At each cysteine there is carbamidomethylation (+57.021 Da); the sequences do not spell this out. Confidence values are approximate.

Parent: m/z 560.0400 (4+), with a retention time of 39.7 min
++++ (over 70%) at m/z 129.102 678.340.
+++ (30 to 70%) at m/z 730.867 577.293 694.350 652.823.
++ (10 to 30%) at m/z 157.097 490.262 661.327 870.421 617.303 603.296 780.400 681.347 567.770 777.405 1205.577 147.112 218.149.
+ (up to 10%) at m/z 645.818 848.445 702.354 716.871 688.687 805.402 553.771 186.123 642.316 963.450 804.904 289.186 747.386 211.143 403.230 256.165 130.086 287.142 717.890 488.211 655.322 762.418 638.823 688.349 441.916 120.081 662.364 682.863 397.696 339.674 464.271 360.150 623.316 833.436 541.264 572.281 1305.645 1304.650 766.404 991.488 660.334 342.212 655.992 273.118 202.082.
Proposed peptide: GVVGGKMDENRFVAVTSSNAAK [secure]
Modified residues: none
Chemical formula: C94H157N29O32S
Calculated monoisotopic mass: 2236.1270 Da
Matched intensity: 71%
Bond coverage: 19 of 21
From protein: Dihydropyrimidinase-related protein 5 (DPYSL5, Q9BPU6)
Position in protein: 362-383
Measured neutral mass: 2236.131 Da
Peaks accounted for:
ion	m/z
y1+ +K	147.112
y2+ +A	218.149
y3+ +A	289.186
y4+ +N	403.230
y5+ +S	490.262
y6+ +S	577.293
y7+ +T	678.340
y7++	339.674
y8+ +V	777.405
y9+ +A	848.445
y13++	682.863
y14++ +E	747.386
y15++ +D	804.904
y16++ +M	870.421
y17+++ +K	623.316
y18+++ +G	642.316
y19++ +G	991.488
y19+++	661.327
y20+++ +V	694.350
b2+ +GV	157.097
b3+ +V	256.165
b11++	572.281
b12++ +F	645.818
b14++ +VA	730.867
b15++ +V	780.400
y1-NH3+	130.086
y7-H2O+	660.334
a2+	129.102
int. GK	186.123
int. SN	202.082
int. SNA	273.118
int. VGGK	342.212
int. SSNA	360.150
imm(F)	120.081
y15++ M+1	805.402

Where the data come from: The sample analysed here came from Homo sapiens. The protease used was trypsin. Note that fragmentation was by HCD.